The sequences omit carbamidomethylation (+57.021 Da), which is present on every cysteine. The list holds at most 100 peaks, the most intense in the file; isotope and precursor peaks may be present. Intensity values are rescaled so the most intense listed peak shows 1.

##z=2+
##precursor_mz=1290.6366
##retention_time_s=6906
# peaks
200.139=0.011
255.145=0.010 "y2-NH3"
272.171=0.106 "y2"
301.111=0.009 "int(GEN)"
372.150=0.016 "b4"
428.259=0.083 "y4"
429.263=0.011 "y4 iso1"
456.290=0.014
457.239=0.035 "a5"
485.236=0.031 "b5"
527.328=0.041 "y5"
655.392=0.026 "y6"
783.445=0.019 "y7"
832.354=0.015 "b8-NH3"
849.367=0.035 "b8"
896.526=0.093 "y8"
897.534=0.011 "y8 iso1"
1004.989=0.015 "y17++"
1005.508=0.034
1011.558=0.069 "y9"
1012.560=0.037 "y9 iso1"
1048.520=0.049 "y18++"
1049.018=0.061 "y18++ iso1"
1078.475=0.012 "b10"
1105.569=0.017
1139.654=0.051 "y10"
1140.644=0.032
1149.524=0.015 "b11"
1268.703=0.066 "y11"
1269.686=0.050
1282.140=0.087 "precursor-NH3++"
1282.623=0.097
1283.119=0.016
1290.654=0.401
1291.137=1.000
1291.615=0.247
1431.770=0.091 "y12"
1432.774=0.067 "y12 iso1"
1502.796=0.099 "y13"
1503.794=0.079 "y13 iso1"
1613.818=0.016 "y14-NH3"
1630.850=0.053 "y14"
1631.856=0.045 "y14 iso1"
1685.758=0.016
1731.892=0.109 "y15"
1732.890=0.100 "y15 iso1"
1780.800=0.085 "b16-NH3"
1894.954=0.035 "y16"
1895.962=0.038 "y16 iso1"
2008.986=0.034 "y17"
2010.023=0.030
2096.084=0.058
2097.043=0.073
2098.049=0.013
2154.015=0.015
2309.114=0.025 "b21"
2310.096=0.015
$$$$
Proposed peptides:
  AGENISNYTQAYEKDLQQVGVPR [0.99]
Mods: none | Elemental formula: C111H174N32O39 | Theoretical neutral mass: 2579.2616 Da | Source protein: Glycine zipper domain-containing protein (PA0070, Q9I762) | Organism: Pseudomonas aeruginosa | Precursor neutral mass: 2579.259 Da | Stretches of unproven order: A1-N4, G20-V21, P22-R23

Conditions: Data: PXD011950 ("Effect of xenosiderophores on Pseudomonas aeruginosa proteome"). Taxon: Pseudomonas aeruginosa PAO1. Sample conditions: strain: PAO1; material: cell lysate; medium: iron-starvation medium. For digestion, trypsin was used. Which instrument? Q Exactive.